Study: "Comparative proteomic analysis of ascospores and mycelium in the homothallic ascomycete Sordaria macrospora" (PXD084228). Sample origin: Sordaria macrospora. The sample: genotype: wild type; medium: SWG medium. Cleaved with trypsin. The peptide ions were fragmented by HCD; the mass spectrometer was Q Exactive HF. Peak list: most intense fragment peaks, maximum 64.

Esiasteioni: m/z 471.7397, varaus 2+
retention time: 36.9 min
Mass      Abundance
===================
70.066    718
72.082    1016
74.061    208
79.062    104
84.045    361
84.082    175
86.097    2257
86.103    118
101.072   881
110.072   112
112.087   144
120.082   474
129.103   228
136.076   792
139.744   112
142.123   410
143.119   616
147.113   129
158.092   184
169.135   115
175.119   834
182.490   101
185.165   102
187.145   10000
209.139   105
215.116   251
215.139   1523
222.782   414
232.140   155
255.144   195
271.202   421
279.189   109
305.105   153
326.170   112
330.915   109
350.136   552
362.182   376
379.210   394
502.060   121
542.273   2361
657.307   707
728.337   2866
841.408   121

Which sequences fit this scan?
TLADYFGR
Posterior probability: 0.99

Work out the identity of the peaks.
74.061 a1+, 86.097 imm L/I, 112.087 imm R-NH3, 120.082 imm F, 136.076 imm Y, 158.092 y1-NH3+, 175.119 y1+, 187.145 a2+, 215.116 y2-NH3+, 215.139 b2+, 232.140 y2+, 350.136 ADY internal, 362.182 y3-NH3+, 379.210 y3+, 542.273 y4+, 657.307 y5+, 728.337 y6+

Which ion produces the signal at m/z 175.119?
The ion at m/z 175.119 is y1+, corresponding to the last residue (R), charge 1+.